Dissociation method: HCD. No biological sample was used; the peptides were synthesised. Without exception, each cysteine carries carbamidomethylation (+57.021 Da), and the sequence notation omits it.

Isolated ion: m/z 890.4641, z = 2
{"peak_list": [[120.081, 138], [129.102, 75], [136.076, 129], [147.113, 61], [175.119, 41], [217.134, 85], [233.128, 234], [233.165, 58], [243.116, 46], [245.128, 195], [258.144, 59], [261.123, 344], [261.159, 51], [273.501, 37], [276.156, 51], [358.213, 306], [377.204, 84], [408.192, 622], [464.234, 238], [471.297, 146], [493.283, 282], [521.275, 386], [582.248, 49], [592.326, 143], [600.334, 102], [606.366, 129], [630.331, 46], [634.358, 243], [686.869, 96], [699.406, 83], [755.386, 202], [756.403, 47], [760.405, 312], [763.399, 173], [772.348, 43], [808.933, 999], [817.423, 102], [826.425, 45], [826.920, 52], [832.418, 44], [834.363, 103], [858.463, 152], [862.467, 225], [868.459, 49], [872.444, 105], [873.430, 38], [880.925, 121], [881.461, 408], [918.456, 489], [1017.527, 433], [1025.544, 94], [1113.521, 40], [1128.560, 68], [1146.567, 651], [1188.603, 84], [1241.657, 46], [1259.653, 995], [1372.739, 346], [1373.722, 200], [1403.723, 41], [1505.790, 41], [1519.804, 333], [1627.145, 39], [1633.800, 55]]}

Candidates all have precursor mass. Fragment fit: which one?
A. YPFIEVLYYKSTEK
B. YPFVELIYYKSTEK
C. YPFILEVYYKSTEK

Answer: C
Counting the matched b and y ions gives 23 for A, 20 for B and 26 for C.

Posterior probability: 99%
Fragment matches: 147.113: y1, 276.156: y2, 377.204: y3, 464.234: y4, 592.326: y5, 755.386: y6, 918.456: y7, 1017.527: y8, 1146.567: y9, 1259.653: y10, 630.331: y10^2, 1372.739: y11, 686.869: y11^2, 1519.804: y12, 760.405: y12^2, 808.933: y13^2, 261.123: b2, 408.192: b3, 521.275: b4, 634.358: b5, 763.399: b6, 862.467: b7, 1025.544: b8, 1188.603: b9, 1403.723: b11, 1633.800: b13, 129.102: y1-H2O, 258.144: y2-H2O, 1128.560: y9-H2O, 243.116: b2-H2O, 233.128: a2, 493.283: a4, 606.366: a5, 881.461: prec-H2O^2, 217.134: internal PF-CO, 233.165: internal FI-CO, 245.128: internal PF, 261.159: internal FI, 358.213: internal PFI, 471.297: internal PFIL, 699.406: internal PFILEV, 120.081: F immonium, 136.076: Y immonium